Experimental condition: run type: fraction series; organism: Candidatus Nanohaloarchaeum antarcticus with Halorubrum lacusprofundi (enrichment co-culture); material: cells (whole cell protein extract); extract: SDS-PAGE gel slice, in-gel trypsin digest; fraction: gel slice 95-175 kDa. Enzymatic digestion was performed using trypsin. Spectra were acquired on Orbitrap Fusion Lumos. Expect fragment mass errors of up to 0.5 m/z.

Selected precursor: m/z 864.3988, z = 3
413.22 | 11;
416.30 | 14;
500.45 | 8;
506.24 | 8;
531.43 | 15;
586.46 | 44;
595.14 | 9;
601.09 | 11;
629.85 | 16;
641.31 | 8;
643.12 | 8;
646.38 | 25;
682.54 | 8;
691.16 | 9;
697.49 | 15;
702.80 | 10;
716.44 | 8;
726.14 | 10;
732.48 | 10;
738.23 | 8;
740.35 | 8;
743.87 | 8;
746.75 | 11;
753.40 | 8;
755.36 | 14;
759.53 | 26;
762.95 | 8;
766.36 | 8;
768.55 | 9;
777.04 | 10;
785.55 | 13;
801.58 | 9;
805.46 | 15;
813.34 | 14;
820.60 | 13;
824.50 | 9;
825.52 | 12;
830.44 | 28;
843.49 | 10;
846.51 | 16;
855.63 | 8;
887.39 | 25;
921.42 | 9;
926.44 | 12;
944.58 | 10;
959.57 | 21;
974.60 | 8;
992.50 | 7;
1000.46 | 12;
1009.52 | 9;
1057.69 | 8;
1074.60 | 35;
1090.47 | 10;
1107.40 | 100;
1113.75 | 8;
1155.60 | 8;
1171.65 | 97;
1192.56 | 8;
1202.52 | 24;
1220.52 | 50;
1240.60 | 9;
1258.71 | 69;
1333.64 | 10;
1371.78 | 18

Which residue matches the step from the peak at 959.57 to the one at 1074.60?
Gap 115.03: aspartate (D), residue mass 115.03.

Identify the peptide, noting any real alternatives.
YGPGMGQDDADIISPDEAIDDGLVK
Confidence in the match: firm, 99%

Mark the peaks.
1107.40 -> b11 | 1171.65 -> y11 | 1258.71 -> y12 | 1220.52 -> b12 | 586.46 -> y11^2 | 1074.60 -> y10 | 830.44 -> y8 | 759.53 -> y7 or b15^2 | 646.38 -> y6 | 1202.52 -> b12-H2O | 959.57 -> y9 | 1371.78 -> y13 | 629.85 -> y12^2 | 531.43 -> y5 | 416.30 -> y4 | 1333.64 -> b13 | 1090.47 -> b11-NH3 | 921.42 -> b9 | 506.24 -> b5 | 992.50 -> b10

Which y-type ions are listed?
y4, y5, y6, y8, y9, y10, y11, y12 and y13.

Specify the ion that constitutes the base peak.
The peak at m/z 1107.40 is the ion b11, which here means the first 11 residues (YGPGMGQDDAD), charge 1+.

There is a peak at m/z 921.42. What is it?
m/z 921.42 corresponds to b9, i.e. the first 9 residues (YGPGMGQDD), charge 1+.